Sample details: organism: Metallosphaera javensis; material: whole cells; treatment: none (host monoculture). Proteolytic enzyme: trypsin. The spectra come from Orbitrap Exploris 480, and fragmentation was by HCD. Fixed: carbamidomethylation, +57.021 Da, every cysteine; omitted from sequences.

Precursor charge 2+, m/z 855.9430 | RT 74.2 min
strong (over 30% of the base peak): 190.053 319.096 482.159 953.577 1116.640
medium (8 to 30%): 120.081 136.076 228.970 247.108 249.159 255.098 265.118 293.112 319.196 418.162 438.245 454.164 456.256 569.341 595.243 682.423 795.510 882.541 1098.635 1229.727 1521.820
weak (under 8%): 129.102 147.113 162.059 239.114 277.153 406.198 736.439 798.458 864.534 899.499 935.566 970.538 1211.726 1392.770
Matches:
- [Acetyl]-M[Oxidation]EYIYASLLLHTAK (99%)
PTMs: acetylation on the N-terminus and oxidation on M1
Chemical formula: C79H123N17O23S
Calculated monoisotopic mass: 1709.8698 Da
Precursor error: +0.9 ppm
Measured neutral mass: 1709.871 Da
Residues whose order the peaks leave open: T12-A13
Peak identities: {"y1-18": 129.102, "immonium Y": 136.076, "y1": 147.113, "a1": 162.059, "b1": 190.053, "int. HT": 239.114, "int. YI-28": 249.159, "b2-64": 255.098, "int. EY-28": 265.118, "int. YI": 277.153, "int. EY": 293.112, "b2": 319.096, "y3": 319.196, "int. EYI": 406.198, "b3-64": 418.162, "y4-18": 438.245, "a3": 454.164, "y4": 456.256, "b3": 482.159, "y5": 569.341, "b4": 595.243, "y6": 682.423, "y7": 795.510, "y8-18": 864.534, "y8": 882.541, "y9-18": 935.566, "y9": 953.577, "y10-18": 1098.635, "y10": 1116.640, "y11": 1229.727, "y13": 1521.820}